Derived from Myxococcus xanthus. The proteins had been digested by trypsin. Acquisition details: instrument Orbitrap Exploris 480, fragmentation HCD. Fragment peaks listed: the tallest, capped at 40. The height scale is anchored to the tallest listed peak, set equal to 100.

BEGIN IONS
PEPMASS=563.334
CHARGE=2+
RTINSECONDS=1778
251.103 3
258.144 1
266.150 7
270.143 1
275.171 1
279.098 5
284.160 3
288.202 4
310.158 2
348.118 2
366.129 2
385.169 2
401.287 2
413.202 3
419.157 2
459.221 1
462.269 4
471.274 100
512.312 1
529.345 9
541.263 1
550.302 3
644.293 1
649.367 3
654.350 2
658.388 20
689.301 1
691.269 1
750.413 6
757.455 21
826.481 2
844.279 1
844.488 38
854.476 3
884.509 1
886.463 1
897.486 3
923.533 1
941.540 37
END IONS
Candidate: ALPSVEQLLR
Estimated confidence: 99%
Molecular formula: C50H88N14O15; Theoretical neutral mass: 1124.6554 Da; Matched intensity: 83%; Bond coverage: 7 of 9
Peak assignments:
288.202  y2
401.287  y3
529.345  y4
658.388  y5
757.455  y6
844.488  y7
941.540  y8
471.274  y8++
826.481  y7-H2O
923.533  y8-H2O
462.269  y8-H2O++
266.150  internal PSV-H2O
284.160  internal PSV
413.202  internal PSVE
541.263  internal PSVEQ